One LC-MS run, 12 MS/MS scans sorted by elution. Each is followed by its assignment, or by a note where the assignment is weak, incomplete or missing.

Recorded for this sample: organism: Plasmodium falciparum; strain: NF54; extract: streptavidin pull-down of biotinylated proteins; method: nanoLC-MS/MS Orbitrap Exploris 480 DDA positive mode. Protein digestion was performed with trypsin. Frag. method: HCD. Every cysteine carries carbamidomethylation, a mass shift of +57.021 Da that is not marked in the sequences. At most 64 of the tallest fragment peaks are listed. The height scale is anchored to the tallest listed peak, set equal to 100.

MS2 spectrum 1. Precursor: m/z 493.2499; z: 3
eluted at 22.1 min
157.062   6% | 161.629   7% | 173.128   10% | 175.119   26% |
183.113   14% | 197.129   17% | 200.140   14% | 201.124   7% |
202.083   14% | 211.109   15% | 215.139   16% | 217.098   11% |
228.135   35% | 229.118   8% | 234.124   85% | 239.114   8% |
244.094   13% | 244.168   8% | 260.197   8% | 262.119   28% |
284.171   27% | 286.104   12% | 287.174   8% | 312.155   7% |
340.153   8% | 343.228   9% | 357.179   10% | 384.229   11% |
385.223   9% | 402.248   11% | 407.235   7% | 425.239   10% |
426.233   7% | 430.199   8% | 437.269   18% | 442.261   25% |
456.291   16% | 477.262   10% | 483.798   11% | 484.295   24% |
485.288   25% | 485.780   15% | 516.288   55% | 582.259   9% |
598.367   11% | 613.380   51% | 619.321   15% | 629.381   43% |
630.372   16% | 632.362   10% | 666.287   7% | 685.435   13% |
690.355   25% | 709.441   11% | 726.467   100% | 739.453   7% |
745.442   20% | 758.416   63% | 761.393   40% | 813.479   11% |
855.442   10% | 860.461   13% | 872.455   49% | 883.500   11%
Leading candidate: SGGIDSTVAAAYTHK
Probability correct: 90%
Formula: C63H100N18O23 | Theoretical neutral mass: 1476.7209 Da | Share of listed intensity explained: 12% | Bond coverage: 8 of 14 | Order not fixed by the main ion series: S1-G3, I4-D5, S6-T7, A11-Y12, H14-K15
Peak annotations: {"284.171": "y2 +HK", "385.223": "y3 +T", "619.321": "y5 +AY", "690.355": "y6 +A", "761.393": "y7 +A", "860.461": "y8 +V", "202.083": "b3 +SGG", "430.199": "b5 +ID"}

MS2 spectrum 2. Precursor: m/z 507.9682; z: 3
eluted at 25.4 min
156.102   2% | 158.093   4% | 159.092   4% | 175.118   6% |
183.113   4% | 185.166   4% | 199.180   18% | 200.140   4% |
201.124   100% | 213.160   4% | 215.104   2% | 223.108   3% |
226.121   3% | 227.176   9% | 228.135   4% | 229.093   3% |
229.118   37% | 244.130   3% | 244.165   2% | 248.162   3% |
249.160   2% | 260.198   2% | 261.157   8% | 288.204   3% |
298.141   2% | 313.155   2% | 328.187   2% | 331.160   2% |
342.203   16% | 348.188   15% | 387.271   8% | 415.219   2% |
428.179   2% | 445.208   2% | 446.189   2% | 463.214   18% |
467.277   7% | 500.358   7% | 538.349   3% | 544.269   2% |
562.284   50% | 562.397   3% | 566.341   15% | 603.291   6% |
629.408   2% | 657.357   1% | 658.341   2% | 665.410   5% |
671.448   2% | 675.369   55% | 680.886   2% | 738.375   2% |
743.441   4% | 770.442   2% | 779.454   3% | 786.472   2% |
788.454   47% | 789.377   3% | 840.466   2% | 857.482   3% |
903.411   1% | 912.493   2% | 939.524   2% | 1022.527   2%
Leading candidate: NRPVVVNNEIVIR
Probability correct: 90%
Formula: C66H116N22O19 | Theoretical neutral mass: 1520.8787 Da | Share of listed intensity explained: 14% | Bond coverage: 9 of 12 | Order not fixed by the main ion series: N1-V4
Peak annotations: {"175.118": "y1 +R", "288.204": "y2 +I", "387.271": "y3 +V", "500.358": "y4 +I", "629.408": "y5 +E", "743.441": "y6 +N", "857.482": "y7 +N", "467.277": "b4", "566.341": "b5 +V", "665.410": "b6 +V", "779.454": "b7 +N", "1022.527": "b9 +NE", "158.093": "y1-NH3", "840.466": "y7-NH3", "939.524": "y8-NH3", "538.349": "a5"}

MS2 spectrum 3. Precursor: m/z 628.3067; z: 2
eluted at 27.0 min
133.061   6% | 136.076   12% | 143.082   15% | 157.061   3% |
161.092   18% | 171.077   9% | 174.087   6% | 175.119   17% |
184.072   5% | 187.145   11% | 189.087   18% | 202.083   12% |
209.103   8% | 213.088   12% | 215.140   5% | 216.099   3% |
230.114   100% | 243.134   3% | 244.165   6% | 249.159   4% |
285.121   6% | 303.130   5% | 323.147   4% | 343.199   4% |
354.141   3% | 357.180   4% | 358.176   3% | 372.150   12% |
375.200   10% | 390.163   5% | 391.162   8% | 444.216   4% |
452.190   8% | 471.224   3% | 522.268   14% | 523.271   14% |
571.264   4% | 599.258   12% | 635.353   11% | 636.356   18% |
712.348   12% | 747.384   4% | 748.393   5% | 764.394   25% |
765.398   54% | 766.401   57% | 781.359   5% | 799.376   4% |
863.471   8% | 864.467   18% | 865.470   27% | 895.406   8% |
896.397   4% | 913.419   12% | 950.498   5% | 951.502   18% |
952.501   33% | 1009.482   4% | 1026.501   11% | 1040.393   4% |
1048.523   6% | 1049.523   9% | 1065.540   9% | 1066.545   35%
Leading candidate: AHNEFISNLPN
Probability correct: 99%
Formula: C55H82N16O18 | Theoretical neutral mass: 1254.5993 Da | Share of listed intensity explained: 28% | Bond coverage: 9 of 10 | Order not fixed by the main ion series: A1-H2
Peak annotations: {"133.061": "y1 +N", "230.114": "y2 +P", "343.199": "y3 +L", "209.103": "b2 +AH", "323.147": "b3 +N", "452.190": "b4 +E", "599.258": "b5 +F", "712.348": "b6 +I", "799.376": "b7 +S", "913.419": "b8 +N", "1026.501": "b9 +L", "213.088": "y2-NH3", "781.359": "b7-H2O", "895.406": "b8-H2O", "896.397": "b8-NH3", "1009.482": "b9-NH3", "571.264": "a5", "391.162": "internal NEF"}

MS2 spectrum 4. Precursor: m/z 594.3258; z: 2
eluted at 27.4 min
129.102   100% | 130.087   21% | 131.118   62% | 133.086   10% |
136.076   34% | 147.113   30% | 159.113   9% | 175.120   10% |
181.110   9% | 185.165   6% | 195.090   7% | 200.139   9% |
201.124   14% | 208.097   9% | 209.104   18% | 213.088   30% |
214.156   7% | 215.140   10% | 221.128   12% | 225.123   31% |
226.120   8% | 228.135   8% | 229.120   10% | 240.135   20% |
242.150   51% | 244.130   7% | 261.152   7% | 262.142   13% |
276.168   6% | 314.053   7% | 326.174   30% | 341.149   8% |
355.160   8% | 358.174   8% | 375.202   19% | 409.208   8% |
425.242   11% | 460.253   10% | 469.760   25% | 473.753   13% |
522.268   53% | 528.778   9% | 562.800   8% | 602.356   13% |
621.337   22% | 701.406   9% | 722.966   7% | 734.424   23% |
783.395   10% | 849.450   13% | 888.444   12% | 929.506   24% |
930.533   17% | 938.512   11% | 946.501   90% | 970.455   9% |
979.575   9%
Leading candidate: IQPDIVFNNK
Probability correct: 99%
Formula: C54H86N14O16 | Theoretical neutral mass: 1186.6346 Da | Share of listed intensity explained: 51% | Bond coverage: 7 of 9 | Order not fixed by the main ion series: I1-Q2
Peak annotations: {"147.113": "y1 +K", "375.202": "y3 +NN", "522.268": "y4 +F", "621.337": "y5 +V", "734.424": "y6 +I", "849.450": "y7 +D", "946.501": "y8 +P", "473.753": "y8^2", "242.150": "b2 +IQ", "129.102": "y1-H2O", "130.087": "y1-NH3", "244.130": "y2-NH3", "358.174": "y3-NH3", "528.778": "y9-H2O^2", "225.123": "b2-NH3", "214.156": "a2", "326.174": "internal PDI", "425.242": "internal PDIV"}

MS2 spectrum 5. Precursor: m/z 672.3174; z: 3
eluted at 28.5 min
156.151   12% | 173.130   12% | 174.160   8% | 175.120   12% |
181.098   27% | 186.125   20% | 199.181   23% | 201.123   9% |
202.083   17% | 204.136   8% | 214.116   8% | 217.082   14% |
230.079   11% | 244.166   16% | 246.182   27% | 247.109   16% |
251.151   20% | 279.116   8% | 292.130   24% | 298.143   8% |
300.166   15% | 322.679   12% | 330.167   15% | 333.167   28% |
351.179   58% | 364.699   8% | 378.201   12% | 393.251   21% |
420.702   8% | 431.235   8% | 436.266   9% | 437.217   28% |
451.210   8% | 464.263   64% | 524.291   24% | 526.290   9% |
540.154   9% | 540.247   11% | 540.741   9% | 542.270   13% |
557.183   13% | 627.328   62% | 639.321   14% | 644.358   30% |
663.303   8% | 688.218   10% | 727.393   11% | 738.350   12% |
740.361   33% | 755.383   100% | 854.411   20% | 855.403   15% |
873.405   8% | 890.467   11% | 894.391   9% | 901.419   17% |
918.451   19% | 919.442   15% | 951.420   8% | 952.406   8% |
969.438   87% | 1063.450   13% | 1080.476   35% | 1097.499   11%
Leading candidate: NVHLYQYQN[+0.9840]NTDMFVK
Probability correct: 65%
Other possibilities: NVHLYQYQNN[+0.9840]TDMFVK, probability 30%
The site of the modification is ambiguous.
Peak annotations under the best match: {"246.182": "y2 +VK", "393.251": "y3 +F", "524.291": "y4 +M", "639.321": "y5 +D", "740.361": "y6 +T", "854.411": "y7 +N", "969.438": "y8 +N[+0.9840]", "1097.499": "y9 +Q", "901.419": "y14^2", "214.116": "b2 +NV", "351.179": "b3 +H", "464.263": "b4 +L", "627.328": "b5 +Y", "755.383": "b6 +Q", "378.201": "b6^2", "918.451": "b7 +Y", "951.420": "y8-H2O", "952.406": "y8-NH3", "1080.476": "y9-NH3", "540.247": "y9-H2O^2", "540.741": "y9-NH3^2", "333.167": "b3-H2O", "186.125": "a2", "436.266": "a4", "727.393": "a6", "202.083": "internal N[+0.9840]N-CO", "217.082": "internal TD", "230.079": "internal N[+0.9840]N", "251.151": "internal HL", "279.116": "internal MF", "292.130": "internal YQ", "542.270": "internal HLYQ"}

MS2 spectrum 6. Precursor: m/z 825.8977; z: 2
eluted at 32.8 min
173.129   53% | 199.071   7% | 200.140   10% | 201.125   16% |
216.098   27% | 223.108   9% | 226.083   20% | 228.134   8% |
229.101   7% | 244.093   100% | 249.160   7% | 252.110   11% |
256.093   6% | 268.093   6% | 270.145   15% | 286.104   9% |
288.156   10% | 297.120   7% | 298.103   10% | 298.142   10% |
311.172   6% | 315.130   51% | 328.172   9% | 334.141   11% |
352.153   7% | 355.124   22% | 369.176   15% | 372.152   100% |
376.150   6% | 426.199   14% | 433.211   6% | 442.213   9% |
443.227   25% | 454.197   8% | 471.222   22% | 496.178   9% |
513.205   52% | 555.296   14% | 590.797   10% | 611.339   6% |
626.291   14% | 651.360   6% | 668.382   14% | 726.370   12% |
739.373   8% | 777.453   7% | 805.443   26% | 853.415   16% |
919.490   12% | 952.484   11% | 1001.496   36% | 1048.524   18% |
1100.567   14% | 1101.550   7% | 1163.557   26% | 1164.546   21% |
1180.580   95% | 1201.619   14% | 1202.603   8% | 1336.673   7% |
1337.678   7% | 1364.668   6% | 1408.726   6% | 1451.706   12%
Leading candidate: NEAGVPMVNLLHNEN
Probability correct: 99%
Formula: C69H111N21O24S | Theoretical neutral mass: 1649.7832 Da | Share of listed intensity explained: 64% | Bond coverage: 10 of 14 | Order not fixed by the main ion series: N1-E2, P6-M7, N13-N15
Peak annotations: {"376.150": "y3 +NEN", "513.205": "y4 +H", "626.291": "y5 +L", "739.373": "y6 +L", "853.415": "y7 +N", "952.484": "y8 +V", "1180.580": "y10 +PM", "590.797": "y10^2", "1336.673": "y12 +GV", "244.093": "b2 +NE", "315.130": "b3 +A", "372.152": "b4 +G", "471.222": "b5 +V", "496.178": "y4-NH3", "1163.557": "y10-NH3", "226.083": "b2-H2O", "297.120": "b3-H2O", "298.103": "b3-NH3", "355.124": "b4-NH3", "454.197": "b5-NH3", "216.098": "a2", "443.227": "a5", "200.140": "internal NL-CO", "228.134": "internal NL", "229.101": "internal PM", "252.110": "internal HN", "328.172": "internal VPM", "442.213": "internal PMVN", "555.296": "internal PMVNL", "668.382": "internal PMVNLL", "1337.678": "y12 isotope"}

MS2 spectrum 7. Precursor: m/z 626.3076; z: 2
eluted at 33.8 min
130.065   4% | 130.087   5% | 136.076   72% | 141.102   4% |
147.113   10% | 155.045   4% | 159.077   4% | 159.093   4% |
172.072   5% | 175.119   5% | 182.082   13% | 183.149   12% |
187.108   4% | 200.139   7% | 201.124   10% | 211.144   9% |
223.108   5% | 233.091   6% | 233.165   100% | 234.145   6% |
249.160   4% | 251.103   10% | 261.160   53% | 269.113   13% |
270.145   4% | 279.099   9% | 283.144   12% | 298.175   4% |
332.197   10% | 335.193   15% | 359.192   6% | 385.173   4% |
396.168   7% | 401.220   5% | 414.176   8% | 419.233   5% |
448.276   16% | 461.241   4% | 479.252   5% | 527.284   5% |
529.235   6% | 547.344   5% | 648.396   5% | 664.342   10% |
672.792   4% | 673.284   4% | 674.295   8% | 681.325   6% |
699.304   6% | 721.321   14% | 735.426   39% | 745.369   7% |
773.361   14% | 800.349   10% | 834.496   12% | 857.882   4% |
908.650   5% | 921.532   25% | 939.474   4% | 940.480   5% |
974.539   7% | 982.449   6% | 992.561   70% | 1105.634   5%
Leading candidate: HFEPYVPISY
Probability correct: 80%
Peak annotations: {"182.082": "y1 +Y", "269.113": "y2 +S", "479.252": "y4 +PI", "414.176": "b3 +HFE", "674.295": "b5 +PY", "773.361": "b6 +V", "251.103": "y2-H2O", "461.241": "y4-H2O", "396.168": "b3-H2O", "745.369": "a6", "298.175": "internal PIS", "136.076": "imm Y"}

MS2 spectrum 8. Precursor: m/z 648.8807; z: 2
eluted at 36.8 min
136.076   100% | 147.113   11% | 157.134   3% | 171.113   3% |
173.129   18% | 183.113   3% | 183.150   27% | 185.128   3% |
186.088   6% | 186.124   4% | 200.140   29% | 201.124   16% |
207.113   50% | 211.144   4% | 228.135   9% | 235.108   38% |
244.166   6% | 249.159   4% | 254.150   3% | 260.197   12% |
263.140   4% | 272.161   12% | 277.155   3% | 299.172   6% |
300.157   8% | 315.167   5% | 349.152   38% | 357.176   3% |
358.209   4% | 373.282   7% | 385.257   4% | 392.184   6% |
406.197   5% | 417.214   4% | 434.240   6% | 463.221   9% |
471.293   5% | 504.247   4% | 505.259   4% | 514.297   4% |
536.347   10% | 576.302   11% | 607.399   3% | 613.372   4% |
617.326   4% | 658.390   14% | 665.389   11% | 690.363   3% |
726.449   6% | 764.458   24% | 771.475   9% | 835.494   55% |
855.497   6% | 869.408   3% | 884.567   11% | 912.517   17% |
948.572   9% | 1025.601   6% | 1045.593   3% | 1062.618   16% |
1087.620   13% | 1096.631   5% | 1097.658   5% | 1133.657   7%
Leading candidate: SLALGELVEPIR
Probability correct: 90%
Formula: C58H101N15O18 | Theoretical neutral mass: 1295.7449 Da | Share of listed intensity explained: 15% | Bond coverage: 7 of 11 | Order not fixed by the main ion series: S1-L2, L4-G5, P10-R12
Peak annotations: {"385.257": "y3 +PIR", "514.297": "y4 +E", "613.372": "y5 +V", "726.449": "y6 +L", "855.497": "y7 +E", "1025.601": "y9 +LG", "1096.631": "y10 +A", "201.124": "b2 +SL", "272.161": "b3 +A", "912.517": "b9", "183.113": "b2-H2O", "254.150": "b3-H2O", "173.129": "a2", "244.166": "a3"}

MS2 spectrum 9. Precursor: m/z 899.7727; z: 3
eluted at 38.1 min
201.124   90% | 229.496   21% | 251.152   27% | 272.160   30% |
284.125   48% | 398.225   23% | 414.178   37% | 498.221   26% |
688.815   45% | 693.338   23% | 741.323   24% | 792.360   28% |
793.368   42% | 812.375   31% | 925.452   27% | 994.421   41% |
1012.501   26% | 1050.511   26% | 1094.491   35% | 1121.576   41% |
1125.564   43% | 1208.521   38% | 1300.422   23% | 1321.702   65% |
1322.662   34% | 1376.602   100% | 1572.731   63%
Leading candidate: SIANNVEFHLPVPADVDSPHFQTY
Probability correct: 90%
Formula: C123H177N31O38 | Theoretical neutral mass: 2696.2871 Da | Share of listed intensity explained: 67% | Bond coverage: 8 of 23 | Order not fixed by the main ion series: S1-I2, N4-H9, P11-V12, P13-A14, D15-V16, D17-S18, P19-Y24
Peak annotations: {"792.360": "y6", "994.421": "y8 +DS", "1208.521": "y10 +DV", "1376.602": "y12 +PA", "688.815": "y12^2", "1572.731": "y14 +PV", "201.124": "b2 +SI", "272.160": "b3 +A", "1012.501": "b9", "1125.564": "b10 +L", "1321.702": "b12 +PV", "251.152": "internal HL", "284.125": "internal PAD", "414.178": "internal EFH", "498.221": "internal PADVD"}

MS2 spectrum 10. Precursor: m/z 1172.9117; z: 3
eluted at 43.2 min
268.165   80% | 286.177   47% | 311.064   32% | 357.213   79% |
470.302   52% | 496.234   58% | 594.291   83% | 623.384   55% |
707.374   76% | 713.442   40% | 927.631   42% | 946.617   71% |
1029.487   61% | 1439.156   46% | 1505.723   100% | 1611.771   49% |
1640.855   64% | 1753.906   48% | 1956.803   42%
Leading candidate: ATLALLGSYTIQSELGDYDPELHGVDYVSDFK
Probability correct: 60%
Peak annotations: {"496.234": "y4", "1029.487": "y9", "1505.723": "y13", "1439.156": "y25^2", "286.177": "b3 +ATL", "357.213": "b4 +A", "268.165": "b3-H2O"}

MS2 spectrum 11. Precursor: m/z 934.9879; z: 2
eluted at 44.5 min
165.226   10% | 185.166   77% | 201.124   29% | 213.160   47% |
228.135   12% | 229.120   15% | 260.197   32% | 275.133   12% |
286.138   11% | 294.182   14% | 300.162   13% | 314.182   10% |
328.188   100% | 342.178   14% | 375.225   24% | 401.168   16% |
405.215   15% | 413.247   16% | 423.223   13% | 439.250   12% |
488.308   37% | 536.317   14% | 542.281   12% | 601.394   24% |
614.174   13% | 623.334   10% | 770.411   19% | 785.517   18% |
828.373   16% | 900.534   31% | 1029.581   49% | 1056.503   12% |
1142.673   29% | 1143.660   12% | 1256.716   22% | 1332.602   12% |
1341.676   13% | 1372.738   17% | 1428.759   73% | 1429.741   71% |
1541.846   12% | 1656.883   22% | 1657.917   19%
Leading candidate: IGGNVSTDLLEFSLEFK
Probability correct: 99%
Formula: C85H133N19O28 | Theoretical neutral mass: 1867.9567 Da | Share of listed intensity explained: 26% | Bond coverage: 8 of 16 | Order not fixed by the main ion series: I1-G3, V5-S6, T7-E11, F16-K17
Peak annotations: {"294.182": "y2 +FK", "423.223": "y3 +E", "536.317": "y4 +L", "623.334": "y5 +S", "770.411": "y6 +F", "1341.676": "y11", "228.135": "b3 +IGG", "342.178": "b4 +N", "405.215": "y3-H2O", "1428.759": "b14-H2O", "1429.741": "b14-NH3", "314.182": "a4"}

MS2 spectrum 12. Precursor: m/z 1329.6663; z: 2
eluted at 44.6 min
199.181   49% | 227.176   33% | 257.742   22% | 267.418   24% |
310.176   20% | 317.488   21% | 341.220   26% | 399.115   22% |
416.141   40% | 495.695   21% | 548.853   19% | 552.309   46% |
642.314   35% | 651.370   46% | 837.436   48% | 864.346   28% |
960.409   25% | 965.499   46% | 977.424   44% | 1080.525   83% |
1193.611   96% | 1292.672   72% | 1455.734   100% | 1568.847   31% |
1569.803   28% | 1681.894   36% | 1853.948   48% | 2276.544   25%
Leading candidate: IINEGDYGDLLYVIDQGEVEIYK
Probability correct: 99%
Formula: C121H184N26O41 | Theoretical neutral mass: 2657.3112 Da | Share of listed intensity explained: 81% | Bond coverage: 15 of 22 | Order not fixed by the main ion series: E4-D6, G8-D9, G17-E18, E20-I21, Y22-K23
Peak annotations: {"310.176": "y2 +YK", "552.309": "y4 +EI", "651.370": "y5 +V", "837.436": "y7 +GE", "965.499": "y8 +Q", "1080.525": "y9 +D", "1193.611": "y10 +I", "1292.672": "y11 +V", "1455.734": "y12 +Y", "1568.847": "y13 +L", "1681.894": "y14 +L", "1853.948": "y16 +GD", "227.176": "b2 +II", "341.220": "b3 +N", "642.314": "b6 +EGD", "977.424": "b9 +YGD", "960.409": "b9-NH3", "199.181": "a2", "416.141": "internal NEGD"}